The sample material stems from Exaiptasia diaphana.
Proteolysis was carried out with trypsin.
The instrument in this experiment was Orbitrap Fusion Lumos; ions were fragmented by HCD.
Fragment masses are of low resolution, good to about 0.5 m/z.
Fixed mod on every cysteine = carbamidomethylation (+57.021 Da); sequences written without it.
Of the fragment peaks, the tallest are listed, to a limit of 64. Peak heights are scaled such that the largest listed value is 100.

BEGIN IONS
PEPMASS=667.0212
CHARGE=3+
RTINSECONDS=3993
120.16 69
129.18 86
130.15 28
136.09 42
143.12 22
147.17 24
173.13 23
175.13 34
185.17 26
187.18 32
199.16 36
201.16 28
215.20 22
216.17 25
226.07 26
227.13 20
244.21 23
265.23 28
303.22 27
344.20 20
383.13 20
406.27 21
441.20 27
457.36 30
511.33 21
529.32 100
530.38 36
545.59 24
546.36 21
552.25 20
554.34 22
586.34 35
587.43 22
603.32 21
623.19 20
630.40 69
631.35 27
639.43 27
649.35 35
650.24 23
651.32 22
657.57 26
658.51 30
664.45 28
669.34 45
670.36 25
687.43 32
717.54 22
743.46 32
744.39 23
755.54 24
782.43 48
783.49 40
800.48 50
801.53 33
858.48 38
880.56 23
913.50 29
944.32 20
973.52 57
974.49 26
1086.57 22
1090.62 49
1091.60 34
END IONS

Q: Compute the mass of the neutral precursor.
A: 1998.042 Da, the result of (m/z minus 1.00728) times 3.

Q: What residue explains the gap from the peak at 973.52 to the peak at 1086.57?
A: That is a gap of 113.05, so it matches leucine or isoleucine (L/I) (residue mass 113.08).

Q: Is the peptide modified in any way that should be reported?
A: Negative.

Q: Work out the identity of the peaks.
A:
mz,ion
175.13,y1 +R
303.22,y2 +Q
529.32,y4 +PE
265.23,y4²⁺
630.40,y5 +T
743.46,y6 +L
858.48,y7 +D
973.52,y8 +D
1086.57,y9 +L
586.34,b5
687.43,b6 +T
344.20,b6²⁺
800.48,b7 +I
457.36,b8²⁺ +L
511.33,y4-H2O
669.34,b6-H2O
782.43,b7-H2O
136.09,imm. Y
530.38,y4 iso1
631.35,y5 iso1
670.36,b6-H2O iso1
801.53,b7 iso1
974.49,y8 iso1

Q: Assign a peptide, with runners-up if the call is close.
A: AHTYITILLDDLTPEQR 0.99

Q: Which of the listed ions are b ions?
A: b5, b6, b7 and b8.

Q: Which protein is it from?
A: Calponin-homology (CH) domain-containing protein (A0A913XYH0), residues 2013 to 2029; the same sequence is also encoded elsewhere (other genes: 2).